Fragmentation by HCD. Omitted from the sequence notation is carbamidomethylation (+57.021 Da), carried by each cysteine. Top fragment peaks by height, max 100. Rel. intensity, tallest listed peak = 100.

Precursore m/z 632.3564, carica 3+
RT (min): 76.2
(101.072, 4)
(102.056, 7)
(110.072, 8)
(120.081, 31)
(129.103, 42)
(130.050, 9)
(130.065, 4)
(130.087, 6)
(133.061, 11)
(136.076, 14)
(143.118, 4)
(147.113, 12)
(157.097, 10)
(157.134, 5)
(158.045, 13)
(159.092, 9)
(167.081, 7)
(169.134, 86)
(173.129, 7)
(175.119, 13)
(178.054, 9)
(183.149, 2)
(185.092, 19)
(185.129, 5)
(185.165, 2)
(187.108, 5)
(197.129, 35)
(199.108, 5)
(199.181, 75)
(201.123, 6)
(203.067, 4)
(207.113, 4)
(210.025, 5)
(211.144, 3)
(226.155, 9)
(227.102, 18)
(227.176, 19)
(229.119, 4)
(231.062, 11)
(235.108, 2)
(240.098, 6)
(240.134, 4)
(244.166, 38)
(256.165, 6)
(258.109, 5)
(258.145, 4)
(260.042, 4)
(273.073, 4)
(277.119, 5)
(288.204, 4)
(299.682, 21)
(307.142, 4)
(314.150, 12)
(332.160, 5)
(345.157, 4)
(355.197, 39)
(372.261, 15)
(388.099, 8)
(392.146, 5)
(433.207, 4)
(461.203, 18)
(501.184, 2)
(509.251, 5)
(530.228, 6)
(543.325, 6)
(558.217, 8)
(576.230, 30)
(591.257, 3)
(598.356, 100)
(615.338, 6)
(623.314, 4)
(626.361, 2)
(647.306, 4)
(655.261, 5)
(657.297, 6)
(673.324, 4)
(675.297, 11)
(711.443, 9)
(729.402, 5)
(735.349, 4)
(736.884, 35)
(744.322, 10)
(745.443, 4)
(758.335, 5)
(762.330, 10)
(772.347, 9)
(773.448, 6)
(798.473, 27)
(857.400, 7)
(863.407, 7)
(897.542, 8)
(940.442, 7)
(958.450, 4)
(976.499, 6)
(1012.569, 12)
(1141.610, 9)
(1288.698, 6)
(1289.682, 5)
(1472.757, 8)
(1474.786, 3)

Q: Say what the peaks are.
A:
| m/z | ion |
|---|---|
| 598.356 | y5 |
| 199.181 | a2 |
| 129.103 | y1-H2O |
| 355.197 | internal-PEK |
| 244.166 | y2 |
| 736.884 | y13^2 |
| 120.081 | immonium F |
| 576.230 | internal-PSFED |
| 798.473 | y7 |
| 299.682 | y5^2 |
| 227.176 | b2 |
| 461.203 | internal-PSFE |
| 372.261 | y3 |
| 314.150 | internal-PSF-H2O |
| 147.113 | y1 |
| 1012.569 | y9 |
| 675.297 | internal-PSFEDV |
| 226.155 | y2-H2O |
| 711.443 | y6 |
| 1141.610 | y10 |
| 1472.757 | y13 |
| 897.542 | y8 |
| 102.056 | immonium E |
| 130.087 | y1-NH3 |
| 332.160 | internal-PSF |
| 392.146 | internal-FED |

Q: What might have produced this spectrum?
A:
* LLPVPSFEDVSIPEKPK - 0.99